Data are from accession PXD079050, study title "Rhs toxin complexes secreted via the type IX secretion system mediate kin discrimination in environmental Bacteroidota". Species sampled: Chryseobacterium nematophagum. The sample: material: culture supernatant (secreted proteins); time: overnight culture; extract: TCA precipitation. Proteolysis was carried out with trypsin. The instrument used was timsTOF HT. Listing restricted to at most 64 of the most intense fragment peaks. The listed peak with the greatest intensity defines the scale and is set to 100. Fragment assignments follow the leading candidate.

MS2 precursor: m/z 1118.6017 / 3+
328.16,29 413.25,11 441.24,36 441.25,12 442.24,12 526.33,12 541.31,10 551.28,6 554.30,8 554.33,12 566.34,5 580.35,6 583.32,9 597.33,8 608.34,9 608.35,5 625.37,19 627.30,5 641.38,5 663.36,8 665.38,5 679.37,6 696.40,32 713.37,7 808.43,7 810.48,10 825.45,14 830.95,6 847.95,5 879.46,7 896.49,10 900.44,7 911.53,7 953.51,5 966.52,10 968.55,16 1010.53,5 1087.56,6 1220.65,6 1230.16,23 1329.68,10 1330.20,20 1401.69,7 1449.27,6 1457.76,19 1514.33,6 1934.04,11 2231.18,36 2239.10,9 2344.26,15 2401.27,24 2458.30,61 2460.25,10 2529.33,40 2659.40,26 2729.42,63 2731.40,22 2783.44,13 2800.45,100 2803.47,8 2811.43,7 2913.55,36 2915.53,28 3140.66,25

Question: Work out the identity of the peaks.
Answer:
m/z 328.16: b3+
m/z 413.25: a4+
m/z 441.24: b4+
m/z 526.33: a5+
m/z 541.31: y5+
m/z 554.33: b5+
m/z 608.34: b6-NH3+
m/z 625.37: b6+
m/z 665.38: y13++
m/z 679.37: b7-NH3+
m/z 696.40: b7+
m/z 808.43: b8-NH3+
m/z 810.48: y8+
m/z 825.45: b8+
m/z 879.46: b9-NH3+
m/z 896.49: b9+
m/z 911.53: y9+
m/z 953.51: b10+
m/z 966.52: y20++
m/z 968.55: y10+
m/z 1010.53: b11+
m/z 1087.56: y22++
m/z 1220.65: y26-H2O++
m/z 1329.68: y28++
m/z 2231.18: y23+
m/z 2344.26: y24+
m/z 2401.27: y25+
m/z 2458.30: y26+
m/z 2529.33: y27+
m/z 2729.42: y29+
m/z 2783.44: y30-NH3+
m/z 2800.45: y30+
m/z 2913.55: y31+
m/z 3140.66: y33+

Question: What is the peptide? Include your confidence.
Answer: NVNIIAAEAGGLGIESGQSAATTFLGTLGVLHGSK [99%]

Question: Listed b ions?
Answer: b3, b4, b5, b6, b7, b8, b9, b10 and b11.